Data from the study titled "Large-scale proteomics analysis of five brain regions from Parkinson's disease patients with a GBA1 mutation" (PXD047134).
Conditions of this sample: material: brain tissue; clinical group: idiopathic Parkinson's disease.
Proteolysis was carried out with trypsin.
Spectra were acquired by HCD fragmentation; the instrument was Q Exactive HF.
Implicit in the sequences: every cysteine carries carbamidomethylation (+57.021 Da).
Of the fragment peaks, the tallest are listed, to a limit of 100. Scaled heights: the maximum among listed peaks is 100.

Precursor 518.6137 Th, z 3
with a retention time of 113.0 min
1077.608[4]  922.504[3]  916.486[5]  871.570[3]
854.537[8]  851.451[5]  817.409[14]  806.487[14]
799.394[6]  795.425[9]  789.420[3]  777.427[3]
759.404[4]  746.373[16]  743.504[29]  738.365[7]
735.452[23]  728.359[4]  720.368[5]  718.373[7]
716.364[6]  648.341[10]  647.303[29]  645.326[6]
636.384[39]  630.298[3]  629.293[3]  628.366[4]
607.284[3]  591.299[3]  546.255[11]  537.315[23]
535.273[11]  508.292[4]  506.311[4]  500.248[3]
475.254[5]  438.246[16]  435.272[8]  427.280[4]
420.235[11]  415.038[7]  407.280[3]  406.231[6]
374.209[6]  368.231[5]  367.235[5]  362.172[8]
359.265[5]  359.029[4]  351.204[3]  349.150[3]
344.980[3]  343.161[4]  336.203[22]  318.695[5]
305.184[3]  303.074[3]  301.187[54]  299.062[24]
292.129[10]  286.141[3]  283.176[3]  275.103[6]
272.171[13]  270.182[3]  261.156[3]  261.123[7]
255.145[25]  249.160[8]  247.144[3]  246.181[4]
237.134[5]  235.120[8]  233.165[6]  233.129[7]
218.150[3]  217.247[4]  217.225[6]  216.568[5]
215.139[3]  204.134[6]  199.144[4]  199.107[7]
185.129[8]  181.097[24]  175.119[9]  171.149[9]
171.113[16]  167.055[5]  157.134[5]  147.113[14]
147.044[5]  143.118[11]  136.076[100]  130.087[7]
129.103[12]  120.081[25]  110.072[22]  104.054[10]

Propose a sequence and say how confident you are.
{"AKELSVMFIETSAK": "99%"}

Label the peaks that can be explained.
y1 = 147.11, y2 = 218.15, y3 = 305.18, y4 = 406.23, y5 = 535.27, y7 = 795.43, b6 = 628.37, b7 = 759.40, y1-H2O = 129.10, y1-NH3 = 130.09, a3 = 301.19, M immonium = 104.05, F immonium = 120.08
Further peaks fit a co-eluting peptide: TPYLGDVAVVVHPGK, charge 3, m/z 517.96; its peaks: b2 = 199.11, y2 = 204.13, b3 = 362.17, y4 = 438.25, b4 = 475.25, y5 = 537.32, y6 = 636.38, b6 = 647.30, y7 = 735.45, b7 = 746.37, y8 = 806.49, b8 = 817.41, y11 = 1077.61